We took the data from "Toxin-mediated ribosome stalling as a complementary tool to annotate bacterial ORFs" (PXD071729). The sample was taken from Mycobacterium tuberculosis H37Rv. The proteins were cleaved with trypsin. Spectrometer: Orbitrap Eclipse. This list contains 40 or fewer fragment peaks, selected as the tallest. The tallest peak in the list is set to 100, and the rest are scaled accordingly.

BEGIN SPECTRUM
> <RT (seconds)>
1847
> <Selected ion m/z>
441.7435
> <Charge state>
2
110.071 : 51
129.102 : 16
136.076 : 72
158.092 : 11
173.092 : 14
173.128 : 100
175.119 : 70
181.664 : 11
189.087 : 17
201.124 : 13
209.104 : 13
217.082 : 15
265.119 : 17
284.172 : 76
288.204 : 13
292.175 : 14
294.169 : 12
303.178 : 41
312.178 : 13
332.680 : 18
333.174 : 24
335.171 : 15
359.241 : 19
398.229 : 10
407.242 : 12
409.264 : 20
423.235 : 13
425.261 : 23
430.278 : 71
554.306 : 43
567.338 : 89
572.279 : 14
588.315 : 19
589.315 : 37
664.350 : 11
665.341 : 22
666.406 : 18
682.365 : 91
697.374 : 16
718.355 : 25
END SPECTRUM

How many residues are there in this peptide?
It has 8 residues.

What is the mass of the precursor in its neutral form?
By the relation M = (m/z − 1.00728) × 2, M is 881.472 Da.

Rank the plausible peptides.
1) DTVHAALR	0.98

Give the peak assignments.
110.07 immonium H, 158.09 y1-NH3, 175.12 y1, 189.09 a2, 217.08 b2, 284.17 y5++, 288.20 y2, 359.24 y3, 430.28 y4, 567.34 y5, 666.41 y6

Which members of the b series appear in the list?
b2.

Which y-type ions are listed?
y1, y2, y3, y4, y5 and y6.